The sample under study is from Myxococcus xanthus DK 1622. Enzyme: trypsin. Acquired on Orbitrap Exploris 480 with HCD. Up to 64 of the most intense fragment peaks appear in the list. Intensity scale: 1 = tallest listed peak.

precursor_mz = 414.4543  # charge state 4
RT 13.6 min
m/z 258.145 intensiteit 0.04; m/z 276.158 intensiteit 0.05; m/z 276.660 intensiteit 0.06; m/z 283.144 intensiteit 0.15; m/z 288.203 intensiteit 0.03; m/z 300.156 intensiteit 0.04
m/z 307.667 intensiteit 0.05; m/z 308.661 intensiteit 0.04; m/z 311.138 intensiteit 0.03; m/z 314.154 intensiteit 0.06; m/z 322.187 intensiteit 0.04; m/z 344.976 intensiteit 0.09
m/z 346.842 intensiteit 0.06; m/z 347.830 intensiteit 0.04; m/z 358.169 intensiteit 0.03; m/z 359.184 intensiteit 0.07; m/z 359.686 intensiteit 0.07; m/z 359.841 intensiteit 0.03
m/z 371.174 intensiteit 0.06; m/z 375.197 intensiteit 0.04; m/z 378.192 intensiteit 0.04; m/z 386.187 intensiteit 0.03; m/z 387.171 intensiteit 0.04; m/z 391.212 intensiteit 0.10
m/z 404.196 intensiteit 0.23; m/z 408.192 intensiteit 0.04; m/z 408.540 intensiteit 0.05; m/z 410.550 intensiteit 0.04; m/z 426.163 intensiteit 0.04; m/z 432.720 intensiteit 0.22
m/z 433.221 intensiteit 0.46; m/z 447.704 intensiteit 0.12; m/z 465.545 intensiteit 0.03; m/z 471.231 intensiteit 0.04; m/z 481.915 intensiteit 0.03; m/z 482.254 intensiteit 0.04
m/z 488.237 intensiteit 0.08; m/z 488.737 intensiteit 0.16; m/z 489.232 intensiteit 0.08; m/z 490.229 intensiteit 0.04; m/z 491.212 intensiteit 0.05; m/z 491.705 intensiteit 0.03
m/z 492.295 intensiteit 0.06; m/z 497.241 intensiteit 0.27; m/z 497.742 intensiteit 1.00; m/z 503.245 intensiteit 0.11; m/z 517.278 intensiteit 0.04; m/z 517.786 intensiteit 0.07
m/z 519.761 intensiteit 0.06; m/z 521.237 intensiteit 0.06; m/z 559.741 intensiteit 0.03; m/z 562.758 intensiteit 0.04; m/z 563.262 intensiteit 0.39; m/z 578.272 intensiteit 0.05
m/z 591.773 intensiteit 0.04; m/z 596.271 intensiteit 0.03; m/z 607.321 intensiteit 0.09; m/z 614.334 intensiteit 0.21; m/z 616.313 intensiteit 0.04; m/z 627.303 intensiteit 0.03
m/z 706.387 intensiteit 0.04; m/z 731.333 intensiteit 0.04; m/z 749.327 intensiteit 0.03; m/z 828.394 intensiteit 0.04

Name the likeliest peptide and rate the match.
FYDM[+15.9949]KKPDPIC[+57.0215]PK - 99%

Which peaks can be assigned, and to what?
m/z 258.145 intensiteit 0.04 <?>; m/z 276.158 intensiteit 0.05 <?>; m/z 276.660 intensiteit 0.06 <?>; m/z 283.144 intensiteit 0.15 <a2>; m/z 288.203 intensiteit 0.03 <?>; m/z 300.156 intensiteit 0.04 <?>
m/z 307.667 intensiteit 0.05 <y5(2+)>; m/z 308.661 intensiteit 0.04 <?>; m/z 311.138 intensiteit 0.03 <b2>; m/z 314.154 intensiteit 0.06 <?>; m/z 322.187 intensiteit 0.04 <?>; m/z 344.976 intensiteit 0.09 <?>
m/z 346.842 intensiteit 0.06 <?>; m/z 347.830 intensiteit 0.04 <b8(3+)>; m/z 358.169 intensiteit 0.03 <?>; m/z 359.184 intensiteit 0.07 <?>; m/z 359.686 intensiteit 0.07 <?>; m/z 359.841 intensiteit 0.03 <?>
m/z 371.174 intensiteit 0.06 <?>; m/z 375.197 intensiteit 0.04 <?>; m/z 378.192 intensiteit 0.04 <?>; m/z 386.187 intensiteit 0.03 <y3-H2O>; m/z 387.171 intensiteit 0.04 <y3-NH3>; m/z 391.212 intensiteit 0.10 <?>
m/z 404.196 intensiteit 0.23 <y3>; m/z 408.192 intensiteit 0.04 <?>; m/z 408.540 intensiteit 0.05 <?>; m/z 410.550 intensiteit 0.04 <y10(3+)>; m/z 426.163 intensiteit 0.04 <b3>; m/z 432.720 intensiteit 0.22 <?>
m/z 433.221 intensiteit 0.46 <?>; m/z 447.704 intensiteit 0.12 <?>; m/z 465.545 intensiteit 0.03 <?>; m/z 471.231 intensiteit 0.04 <?>; m/z 481.915 intensiteit 0.03 <?>; m/z 482.254 intensiteit 0.04 <?>
m/z 488.237 intensiteit 0.08 <?>; m/z 488.737 intensiteit 0.16 <?>; m/z 489.232 intensiteit 0.08 <?>; m/z 490.229 intensiteit 0.04 <?>; m/z 491.212 intensiteit 0.05 <?>; m/z 491.705 intensiteit 0.03 <?>
m/z 492.295 intensiteit 0.06 <?>; m/z 497.241 intensiteit 0.27 <?>; m/z 497.742 intensiteit 1.00 <?>; m/z 503.245 intensiteit 0.11 <y12(3+)>; m/z 517.278 intensiteit 0.04 <y4>; m/z 517.786 intensiteit 0.07 <?>
m/z 519.761 intensiteit 0.06 <?>; m/z 521.237 intensiteit 0.06 <b8(2+)>; m/z 559.741 intensiteit 0.03 <?>; m/z 562.758 intensiteit 0.04 <?>; m/z 563.262 intensiteit 0.39 <?>; m/z 578.272 intensiteit 0.05 <?>
m/z 591.773 intensiteit 0.04 <?>; m/z 596.271 intensiteit 0.03 <?>; m/z 607.321 intensiteit 0.09 <?>; m/z 614.334 intensiteit 0.21 <y5>; m/z 616.313 intensiteit 0.04 <?>; m/z 627.303 intensiteit 0.03 <?>
m/z 706.387 intensiteit 0.04 <?>; m/z 731.333 intensiteit 0.04 <?>; m/z 749.327 intensiteit 0.03 <?>; m/z 828.394 intensiteit 0.04 <?>

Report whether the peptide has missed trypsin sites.
No cut occurred after K5, so the count is 1.

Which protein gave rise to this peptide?
Conserved domain protein (MXAN_5724, Q1D0G1), residues 19 to 31.

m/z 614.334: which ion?
The ion at m/z 614.334 is y5, corresponding to the last 5 residues (PICPK), charge 1+.

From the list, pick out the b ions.
b2, b3 and b8.